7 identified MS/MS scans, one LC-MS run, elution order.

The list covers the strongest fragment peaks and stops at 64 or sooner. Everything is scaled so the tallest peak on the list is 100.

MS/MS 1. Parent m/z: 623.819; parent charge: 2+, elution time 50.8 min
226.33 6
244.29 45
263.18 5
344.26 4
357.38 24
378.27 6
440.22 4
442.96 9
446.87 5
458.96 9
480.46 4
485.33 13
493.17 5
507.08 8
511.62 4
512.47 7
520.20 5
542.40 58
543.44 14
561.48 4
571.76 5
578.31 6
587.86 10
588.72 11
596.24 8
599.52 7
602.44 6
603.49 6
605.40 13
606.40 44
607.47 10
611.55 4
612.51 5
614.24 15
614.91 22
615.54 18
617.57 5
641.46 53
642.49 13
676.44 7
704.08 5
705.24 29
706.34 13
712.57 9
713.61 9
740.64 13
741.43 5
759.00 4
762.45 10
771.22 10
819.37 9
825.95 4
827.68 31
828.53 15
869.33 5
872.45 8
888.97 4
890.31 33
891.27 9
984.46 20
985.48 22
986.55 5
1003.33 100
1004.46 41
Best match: IENQEFEIPK
Confidence in the match: almost certain
PTMs: none; Formula: C56H87N13O19; Stretches of unproven order: I1-E2, N3-Q4, F6-I8, P9-K10
Identified fragments:
226.33 6 unassigned
244.29 45 y2
263.18 5 unassigned
344.26 4 unassigned
357.38 24 y3 or b3
378.27 6 unassigned
440.22 4 unassigned
442.96 9 unassigned
446.87 5 unassigned
458.96 9 unassigned
480.46 4 unassigned
485.33 13 b4
493.17 5 unassigned
507.08 8 unassigned
511.62 4 unassigned
512.47 7 unassigned
520.20 5 unassigned
542.40 58 unassigned
543.44 14 unassigned
561.48 4 unassigned
571.76 5 unassigned
578.31 6 unassigned
587.86 10 unassigned
588.72 11 unassigned
596.24 8 b5-H2O
599.52 7 unassigned
602.44 6 unassigned
603.49 6 unassigned
605.40 13 unassigned
606.40 44 unassigned
607.47 10 unassigned
611.55 4 unassigned
612.51 5 unassigned
614.24 15 b5
614.91 22 p-H2O(2+)
615.54 18 unassigned
617.57 5 unassigned
641.46 53 unassigned
642.49 13 unassigned
676.44 7 unassigned
704.08 5 unassigned
705.24 29 unassigned
706.34 13 unassigned
712.57 9 unassigned
713.61 9 unassigned
740.64 13 unassigned
741.43 5 unassigned
759.00 4 unassigned
762.45 10 y6
771.22 10 unassigned
819.37 9 unassigned
825.95 4 unassigned
827.68 31 unassigned
828.53 15 unassigned
869.33 5 unassigned
872.45 8 y7-H2O or b7-H2O
888.97 4 unassigned
890.31 33 y7 or b7
891.27 9 unassigned
984.46 20 unassigned
985.48 22 b8-H2O
986.55 5 unassigned
1003.33 100 b8
1004.46 41 y8

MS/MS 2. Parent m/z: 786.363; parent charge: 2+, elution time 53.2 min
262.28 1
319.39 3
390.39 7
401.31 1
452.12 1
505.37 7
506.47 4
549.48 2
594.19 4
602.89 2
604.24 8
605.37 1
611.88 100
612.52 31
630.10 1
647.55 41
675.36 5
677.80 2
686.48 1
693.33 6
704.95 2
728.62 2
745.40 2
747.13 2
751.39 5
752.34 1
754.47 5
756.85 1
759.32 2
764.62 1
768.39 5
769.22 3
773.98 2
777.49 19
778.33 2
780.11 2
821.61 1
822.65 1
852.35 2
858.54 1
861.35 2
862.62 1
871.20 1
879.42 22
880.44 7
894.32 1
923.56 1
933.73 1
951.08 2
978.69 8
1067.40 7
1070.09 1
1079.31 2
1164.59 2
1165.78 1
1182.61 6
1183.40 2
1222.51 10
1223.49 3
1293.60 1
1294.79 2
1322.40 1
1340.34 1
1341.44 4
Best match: YDAPFVQM[Oxidation]VDASGR
Confidence in the match: almost certain
PTMs: oxidation on M8; Formula: C68H102N18O23S; Stretches of unproven order: Y1-D2, P4-F5, S12-R14
Identified fragments:
262.28 1 unassigned
319.39 3 y3
390.39 7 y4
401.31 1 unassigned
452.12 1 unassigned
505.37 7 y5
506.47 4 unassigned
549.48 2 unassigned
594.19 4 b5
602.89 2 unassigned
604.24 8 y6
605.37 1 y6 M+1
611.88 100 y11(2+)
612.52 31 unassigned
630.10 1 unassigned
647.55 41 y12(2+)
675.36 5 b6-H2O
677.80 2 unassigned
686.48 1 unassigned
693.33 6 b6
704.95 2 unassigned
728.62 2 unassigned
745.40 2 unassigned
747.13 2 unassigned
751.39 5 y7
752.34 1 y7 M+1
754.47 5 unassigned
756.85 1 unassigned
759.32 2 unassigned
764.62 1 unassigned
768.39 5 unassigned
769.22 3 unassigned
773.98 2 unassigned
777.49 19 p-H2O(2+)
778.33 2 unassigned
780.11 2 unassigned
821.61 1 unassigned
822.65 1 unassigned
852.35 2 unassigned
858.54 1 unassigned
861.35 2 unassigned
862.62 1 unassigned
871.20 1 unassigned
879.42 22 y8
880.44 7 y8 M+1
894.32 1 unassigned
923.56 1 unassigned
933.73 1 unassigned
951.08 2 unassigned
978.69 8 y9
1067.40 7 b9
1070.09 1 unassigned
1079.31 2 unassigned
1164.59 2 b10-H2O
1165.78 1 b10-H2O M+1
1182.61 6 b10
1183.40 2 unassigned
1222.51 10 y11
1223.49 3 y11 M+1
1293.60 1 unassigned
1294.79 2 unassigned
1322.40 1 unassigned
1340.34 1 unassigned
1341.44 4 unassigned

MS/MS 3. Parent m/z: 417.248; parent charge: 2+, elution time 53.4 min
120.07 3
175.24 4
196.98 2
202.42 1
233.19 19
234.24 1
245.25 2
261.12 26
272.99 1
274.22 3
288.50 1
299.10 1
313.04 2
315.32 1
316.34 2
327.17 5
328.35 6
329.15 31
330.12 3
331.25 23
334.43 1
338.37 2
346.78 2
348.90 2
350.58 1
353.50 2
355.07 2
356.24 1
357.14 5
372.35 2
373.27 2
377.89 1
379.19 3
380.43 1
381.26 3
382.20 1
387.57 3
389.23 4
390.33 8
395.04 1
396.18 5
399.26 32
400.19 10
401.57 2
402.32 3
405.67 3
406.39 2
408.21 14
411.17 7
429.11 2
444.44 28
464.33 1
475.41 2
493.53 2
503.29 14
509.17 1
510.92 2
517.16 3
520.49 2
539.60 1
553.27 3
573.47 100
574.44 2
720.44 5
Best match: LFELGVR
Confidence in the match: almost certain
PTMs: none; Formula: C39H64N10O10; Stretches of unproven order: none
Identified fragments:
120.07 3 immonium F
175.24 4 y1
196.98 2 unassigned
202.42 1 unassigned
233.19 19 a2
234.24 1 unassigned
245.25 2 unassigned
261.12 26 b2
272.99 1 unassigned
274.22 3 y2
288.50 1 unassigned
299.10 1 unassigned
313.04 2 unassigned
315.32 1 unassigned
316.34 2 unassigned
327.17 5 unassigned
328.35 6 unassigned
329.15 31 unassigned
330.12 3 unassigned
331.25 23 y3
334.43 1 unassigned
338.37 2 unassigned
346.78 2 unassigned
348.90 2 unassigned
350.58 1 unassigned
353.50 2 unassigned
355.07 2 unassigned
356.24 1 unassigned
357.14 5 unassigned
372.35 2 unassigned
373.27 2 unassigned
377.89 1 unassigned
379.19 3 unassigned
380.43 1 unassigned
381.26 3 unassigned
382.20 1 unassigned
387.57 3 unassigned
389.23 4 unassigned
390.33 8 b3
395.04 1 unassigned
396.18 5 unassigned
399.26 32 unassigned
400.19 10 unassigned
401.57 2 unassigned
402.32 3 unassigned
405.67 3 unassigned
406.39 2 unassigned
408.21 14 p-H2O(2+)
411.17 7 unassigned
429.11 2 unassigned
444.44 28 y4
464.33 1 unassigned
475.41 2 unassigned
493.53 2 unassigned
503.29 14 b4
509.17 1 unassigned
510.92 2 unassigned
517.16 3 unassigned
520.49 2 unassigned
539.60 1 unassigned
553.27 3 unassigned
573.47 100 y5
574.44 2 y5 M+1
720.44 5 y6

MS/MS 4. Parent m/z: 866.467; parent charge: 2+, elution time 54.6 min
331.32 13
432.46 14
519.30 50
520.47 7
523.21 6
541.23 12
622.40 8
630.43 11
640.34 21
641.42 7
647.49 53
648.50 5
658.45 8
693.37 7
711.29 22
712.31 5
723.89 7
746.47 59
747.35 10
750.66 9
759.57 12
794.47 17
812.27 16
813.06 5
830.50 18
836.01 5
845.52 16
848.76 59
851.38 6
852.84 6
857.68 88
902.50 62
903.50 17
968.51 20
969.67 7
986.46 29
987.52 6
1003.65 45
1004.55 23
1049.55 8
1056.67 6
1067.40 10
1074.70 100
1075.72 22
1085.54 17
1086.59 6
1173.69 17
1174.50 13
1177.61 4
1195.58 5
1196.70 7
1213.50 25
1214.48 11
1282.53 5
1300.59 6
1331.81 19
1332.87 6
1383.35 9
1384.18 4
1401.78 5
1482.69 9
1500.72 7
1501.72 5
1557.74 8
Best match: TLADGTVATGVVQSTVGR
Confidence in the match: almost certain
PTMs: none; Formula: C72H126N22O27; Stretches of unproven order: T1-L2, G5-T6, V16-G17
Identified fragments:
331.32 13 y3
432.46 14 y4
519.30 50 y5
520.47 7 y5 M+1
523.21 6 unassigned
541.23 12 b6-H2O
622.40 8 unassigned
630.43 11 a7 or y6-NH3
640.34 21 b7-H2O
641.42 7 b7-H2O M+1
647.49 53 y6
648.50 5 y6 M+1
658.45 8 b7
693.37 7 unassigned
711.29 22 b8-H2O
712.31 5 b8-H2O M+1
723.89 7 y15(2+)
746.47 59 y7
747.35 10 y7 M+1
750.66 9 y16-H2O(2+)
759.57 12 y16(2+)
794.47 17 unassigned
812.27 16 b9-H2O
813.06 5 unassigned
830.50 18 b9
836.01 5 unassigned
845.52 16 y8
848.76 59 unassigned
851.38 6 unassigned
852.84 6 unassigned
857.68 88 p-H2O(2+)
902.50 62 y9
903.50 17 y9 M+1
968.51 20 b11-H2O
969.67 7 b11-H2O M+1
986.46 29 b11
987.52 6 b11 M+1
1003.65 45 y10
1004.55 23 y10 M+1
1049.55 8 unassigned
1056.67 6 y11-H2O
1067.40 10 unassigned
1074.70 100 y11
1075.72 22 y11 M+1
1085.54 17 b12
1086.59 6 b12 M+1
1173.69 17 y12
1174.50 13 y12 M+1
1177.61 4 unassigned
1195.58 5 b13-H2O
1196.70 7 b13-NH3
1213.50 25 b13
1214.48 11 b13 M+1
1282.53 5 b14-H2O
1300.59 6 b14
1331.81 19 y14
1332.87 6 y14 M+1
1383.35 9 unassigned
1384.18 4 unassigned
1401.78 5 b15
1482.69 9 b16-H2O
1500.72 7 unassigned
1501.72 5 unassigned
1557.74 8 b17

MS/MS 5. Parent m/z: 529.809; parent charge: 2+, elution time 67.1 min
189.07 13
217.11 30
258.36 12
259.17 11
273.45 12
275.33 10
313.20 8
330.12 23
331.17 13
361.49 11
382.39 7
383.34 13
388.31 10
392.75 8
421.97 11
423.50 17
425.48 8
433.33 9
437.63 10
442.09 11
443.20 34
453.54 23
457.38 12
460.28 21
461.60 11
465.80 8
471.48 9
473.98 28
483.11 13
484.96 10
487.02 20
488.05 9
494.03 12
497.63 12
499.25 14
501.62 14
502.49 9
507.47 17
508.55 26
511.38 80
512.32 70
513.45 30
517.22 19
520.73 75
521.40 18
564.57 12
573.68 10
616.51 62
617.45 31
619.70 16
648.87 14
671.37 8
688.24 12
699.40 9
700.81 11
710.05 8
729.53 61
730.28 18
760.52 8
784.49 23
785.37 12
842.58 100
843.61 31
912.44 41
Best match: SELLDILQK
Confidence in the match: almost certain
PTMs: none; Formula: C47H83N11O16; Stretches of unproven order: S1-E2, D5-I6
Identified fragments:
189.07 13 a2
217.11 30 b2
258.36 12 unassigned
259.17 11 unassigned
273.45 12 unassigned
275.33 10 y2
313.20 8 b3-NH3
330.12 23 b3
331.17 13 unassigned
361.49 11 unassigned
382.39 7 unassigned
383.34 13 unassigned
388.31 10 y3
392.75 8 unassigned
421.97 11 y7(2+)
423.50 17 unassigned
425.48 8 b4-H2O
433.33 9 unassigned
437.63 10 unassigned
442.09 11 unassigned
443.20 34 b4
453.54 23 unassigned
457.38 12 unassigned
460.28 21 unassigned
461.60 11 unassigned
465.80 8 unassigned
471.48 9 unassigned
473.98 28 unassigned
483.11 13 unassigned
484.96 10 unassigned
487.02 20 unassigned
488.05 9 unassigned
494.03 12 unassigned
497.63 12 unassigned
499.25 14 unassigned
501.62 14 unassigned
502.49 9 unassigned
507.47 17 unassigned
508.55 26 unassigned
511.38 80 unassigned
512.32 70 unassigned
513.45 30 unassigned
517.22 19 unassigned
520.73 75 p-H2O(2+)
521.40 18 unassigned
564.57 12 unassigned
573.68 10 unassigned
616.51 62 y5
617.45 31 y5 M+1
619.70 16 unassigned
648.87 14 unassigned
671.37 8 b6
688.24 12 unassigned
699.40 9 unassigned
700.81 11 unassigned
710.05 8 unassigned
729.53 61 y6
730.28 18 unassigned
760.52 8 unassigned
784.49 23 b7
785.37 12 b7 M+1
842.58 100 y7
843.61 31 y7 M+1
912.44 41 b8

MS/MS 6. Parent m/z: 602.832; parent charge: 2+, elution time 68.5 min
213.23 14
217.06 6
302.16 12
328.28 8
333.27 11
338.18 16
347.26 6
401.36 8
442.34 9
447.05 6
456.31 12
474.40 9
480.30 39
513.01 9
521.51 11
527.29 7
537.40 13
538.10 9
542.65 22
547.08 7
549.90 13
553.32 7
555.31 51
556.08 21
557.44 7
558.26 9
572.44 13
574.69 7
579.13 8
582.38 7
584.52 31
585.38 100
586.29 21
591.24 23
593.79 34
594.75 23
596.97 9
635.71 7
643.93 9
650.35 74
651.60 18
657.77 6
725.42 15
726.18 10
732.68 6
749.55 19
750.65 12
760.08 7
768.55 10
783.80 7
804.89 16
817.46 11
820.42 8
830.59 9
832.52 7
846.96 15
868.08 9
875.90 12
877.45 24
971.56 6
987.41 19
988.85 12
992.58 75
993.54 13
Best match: VLDGAVGIFDAK
Confidence in the match: almost certain
PTMs: none; Formula: C55H89N13O17; Stretches of unproven order: G7-I8, A11-K12
Identified fragments:
213.23 14 b2
217.06 6 unassigned
302.16 12 unassigned
328.28 8 b3
333.27 11 y3
338.18 16 unassigned
347.26 6 unassigned
401.36 8 unassigned
442.34 9 unassigned
447.05 6 unassigned
456.31 12 b5
474.40 9 unassigned
480.30 39 y4
513.01 9 unassigned
521.51 11 unassigned
527.29 7 a6
537.40 13 b6-H2O
538.10 9 unassigned
542.65 22 unassigned
547.08 7 unassigned
549.90 13 unassigned
553.32 7 y11(2+)
555.31 51 b6
556.08 21 unassigned
557.44 7 unassigned
558.26 9 unassigned
572.44 13 unassigned
574.69 7 unassigned
579.13 8 unassigned
582.38 7 unassigned
584.52 31 unassigned
585.38 100 unassigned
586.29 21 unassigned
591.24 23 unassigned
593.79 34 p-H2O(2+)
594.75 23 unassigned
596.97 9 unassigned
635.71 7 unassigned
643.93 9 unassigned
650.35 74 y6
651.60 18 unassigned
657.77 6 unassigned
725.42 15 b8
726.18 10 unassigned
732.68 6 unassigned
749.55 19 y7
750.65 12 y7 M+1
760.08 7 unassigned
768.55 10 unassigned
783.80 7 unassigned
804.89 16 unassigned
817.46 11 unassigned
820.42 8 y8
830.59 9 unassigned
832.52 7 unassigned
846.96 15 unassigned
868.08 9 unassigned
875.90 12 unassigned
877.45 24 y9
971.56 6 unassigned
987.41 19 b10
988.85 12 unassigned
992.58 75 y10
993.54 13 y10 M+1

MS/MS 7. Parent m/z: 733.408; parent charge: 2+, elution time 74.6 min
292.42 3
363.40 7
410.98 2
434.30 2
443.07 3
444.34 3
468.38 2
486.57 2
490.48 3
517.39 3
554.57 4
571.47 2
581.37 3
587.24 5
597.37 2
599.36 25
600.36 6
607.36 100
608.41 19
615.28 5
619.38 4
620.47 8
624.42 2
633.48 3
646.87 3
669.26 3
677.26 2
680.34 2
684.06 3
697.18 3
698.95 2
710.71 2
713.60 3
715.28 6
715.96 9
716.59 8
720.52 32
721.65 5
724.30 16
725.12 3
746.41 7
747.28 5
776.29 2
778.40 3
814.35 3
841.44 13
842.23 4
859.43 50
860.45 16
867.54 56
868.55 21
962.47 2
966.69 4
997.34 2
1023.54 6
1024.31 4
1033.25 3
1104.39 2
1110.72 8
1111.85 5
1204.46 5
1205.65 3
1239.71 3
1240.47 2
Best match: LLESGVFIPFTSR
Confidence in the match: almost certain
PTMs: none; Formula: C69H108N16O19; Stretches of unproven order: P9-F10, T11-R13
Identified fragments:
292.42 3 unassigned
363.40 7 y3
410.98 2 unassigned
434.30 2 unassigned
443.07 3 unassigned
444.34 3 unassigned
468.38 2 unassigned
486.57 2 unassigned
490.48 3 unassigned
517.39 3 unassigned
554.57 4 unassigned
571.47 2 unassigned
581.37 3 b6-H2O
587.24 5 unassigned
597.37 2 unassigned
599.36 25 b6
600.36 6 b6 M+1
607.36 100 y5
608.41 19 y5 M+1
615.28 5 unassigned
619.38 4 unassigned
620.47 8 y11(2+)
624.42 2 unassigned
633.48 3 unassigned
646.87 3 unassigned
669.26 3 unassigned
677.26 2 unassigned
680.34 2 unassigned
684.06 3 unassigned
697.18 3 unassigned
698.95 2 unassigned
710.71 2 unassigned
713.60 3 unassigned
715.28 6 unassigned
715.96 9 unassigned
716.59 8 unassigned
720.52 32 y6
721.65 5 y6 M+1
724.30 16 p-H2O(2+)
725.12 3 unassigned
746.41 7 b7
747.28 5 unassigned
776.29 2 unassigned
778.40 3 unassigned
814.35 3 unassigned
841.44 13 b8-H2O
842.23 4 unassigned
859.43 50 b8
860.45 16 b8 M+1
867.54 56 y7
868.55 21 y7 M+1
962.47 2 unassigned
966.69 4 y8
997.34 2 unassigned
1023.54 6 y9
1024.31 4 unassigned
1033.25 3 unassigned
1104.39 2 unassigned
1110.72 8 y10
1111.85 5 y10 M+1
1204.46 5 unassigned
1205.65 3 unassigned
1239.71 3 y11
1240.47 2 unassigned

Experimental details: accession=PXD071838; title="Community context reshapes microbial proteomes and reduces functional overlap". Seven gut bacterial species were grown in YCFA medium with wheat straw fiber or fructose as single cultures, pairwise cultures and four-member consortia to test how community partners reshape each species' proteome. Cell pellets and culture supernatants were profiled by GeLC-MS/MS or fractionated shotgun proteomics. The peptides come from proteins digested with trypsin. Ions fragmented via CID. MS2 resolution: low (0.5 m/z tolerance).